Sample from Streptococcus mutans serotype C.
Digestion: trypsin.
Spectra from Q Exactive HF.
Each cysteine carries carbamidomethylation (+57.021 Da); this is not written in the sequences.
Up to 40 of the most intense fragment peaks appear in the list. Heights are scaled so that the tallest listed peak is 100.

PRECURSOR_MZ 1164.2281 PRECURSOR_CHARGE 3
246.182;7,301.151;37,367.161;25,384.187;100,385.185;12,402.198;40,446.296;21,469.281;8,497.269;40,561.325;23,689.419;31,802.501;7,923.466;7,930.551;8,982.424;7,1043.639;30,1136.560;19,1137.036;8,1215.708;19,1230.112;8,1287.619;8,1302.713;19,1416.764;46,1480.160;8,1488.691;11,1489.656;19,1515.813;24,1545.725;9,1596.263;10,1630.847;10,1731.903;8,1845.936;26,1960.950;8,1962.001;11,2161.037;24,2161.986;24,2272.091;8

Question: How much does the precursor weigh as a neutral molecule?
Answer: It comes to 3489.662 Da, via (m/z − 1.00728) × 3.

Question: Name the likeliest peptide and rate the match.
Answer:
1. SNVTISAEDDGIQAEDNTDVNSGDIQIKDSIVK, probability 99%

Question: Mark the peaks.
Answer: {"y2": 246.182, "b3": 301.151, "b4-H2O": 384.187, "b4": 402.198, "y4": 446.296, "b5-H2O": 497.269, "y5": 561.325, "y6": 689.419, "y7": 802.501, "y17²⁺": 923.466, "y8": 930.551, "y9": 1043.639, "y21-NH3²⁺": 1136.560, "y11": 1215.708, "y23²⁺": 1230.112, "y24²⁺": 1287.619, "y12": 1302.713, "y13": 1416.764, "y28-NH3²⁺": 1480.160, "y28²⁺": 1488.691, "y14": 1515.813, "y15": 1630.847, "y16": 1731.903, "y17": 1845.936, "y18": 1960.950, "y20": 2161.037, "y21-NH3": 2272.091}

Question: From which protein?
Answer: Carbohydrate-binding domain-containing protein (IGS65_007965, A0AAX1K1I4), residues 324 to 356.